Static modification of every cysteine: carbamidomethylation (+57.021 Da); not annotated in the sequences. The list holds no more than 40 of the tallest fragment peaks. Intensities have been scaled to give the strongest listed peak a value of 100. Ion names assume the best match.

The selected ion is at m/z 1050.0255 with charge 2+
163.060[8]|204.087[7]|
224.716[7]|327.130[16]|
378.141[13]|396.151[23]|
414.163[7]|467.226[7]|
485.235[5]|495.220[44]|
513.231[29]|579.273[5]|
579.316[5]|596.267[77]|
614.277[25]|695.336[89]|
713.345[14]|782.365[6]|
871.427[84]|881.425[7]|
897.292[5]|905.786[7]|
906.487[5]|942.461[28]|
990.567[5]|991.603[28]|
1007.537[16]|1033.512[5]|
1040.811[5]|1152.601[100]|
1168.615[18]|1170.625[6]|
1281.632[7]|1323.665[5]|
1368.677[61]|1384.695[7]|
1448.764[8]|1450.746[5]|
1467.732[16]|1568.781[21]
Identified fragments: 871.427: y7, 942.461: y8 +A, 1152.601: y10 +PL, 1281.632: y11 +E, 1368.677: y12 +S, 1467.732: y13 +V, 1568.781: y14 +T, 1450.746: y13-NH3, 327.130: b3-NH3, 414.163: b4-NH3, 513.231: b5-NH3, 614.277: b6-NH3, 713.345: b7-NH3
Putative peptide: QQSSVTVSEPLAPNQEEVR selected as M+1 - 90%
Modified residues: none
Elemental formula: C87H144N26O34
Theoretical neutral mass: 2097.0338 Da
Explained intensity: 49%
Cleavages seen: 7 of 18
Source protein: AT-rich interactive domain-containing protein 4B (ARID4B, Q4LE39)
Species: Homo sapiens
Measured neutral mass: 2098.036 Da (M+1 peak)

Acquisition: The sample was sourced from Homo sapiens. The sample: material: cells; strain: 143B.TK- and its rho0 derivative (mixed); method: SILAC labelling, Q Exactive; silac mix: rho0 cells versus parental 143B.TK- cells. Protease used: trypsin. Ion dissociation was performed by HCD.